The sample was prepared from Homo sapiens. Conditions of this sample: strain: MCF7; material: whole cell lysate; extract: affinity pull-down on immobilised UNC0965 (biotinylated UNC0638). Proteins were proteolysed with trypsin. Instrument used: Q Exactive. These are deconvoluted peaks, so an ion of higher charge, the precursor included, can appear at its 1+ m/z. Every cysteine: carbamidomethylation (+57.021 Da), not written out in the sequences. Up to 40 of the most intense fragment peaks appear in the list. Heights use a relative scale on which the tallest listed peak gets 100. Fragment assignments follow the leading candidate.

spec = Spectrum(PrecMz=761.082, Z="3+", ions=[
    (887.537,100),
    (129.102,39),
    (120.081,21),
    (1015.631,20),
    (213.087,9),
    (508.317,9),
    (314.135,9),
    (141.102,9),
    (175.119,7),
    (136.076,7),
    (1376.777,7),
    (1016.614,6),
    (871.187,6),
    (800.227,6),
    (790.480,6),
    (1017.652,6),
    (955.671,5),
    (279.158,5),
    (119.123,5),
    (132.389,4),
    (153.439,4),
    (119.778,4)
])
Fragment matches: 175.119 (y1 +R), 790.480 (y6), 887.537 (y7 +P), 1015.631 (y8 +K), 508.317 (y8 2+), 1376.777 (y11 +DFV), 141.102 (a2), 213.087 (int(PD)), 314.135 (int(PDT)), 120.081 (imm F), 136.076 (imm Y)
Possible identities:
* APDTMYLLDFVKPEFLLLR: 0.90
Modifications: none
Share of listed intensity explained: 69%
Bond coverage: 5 of 18
Observed mass: 2280.224 Da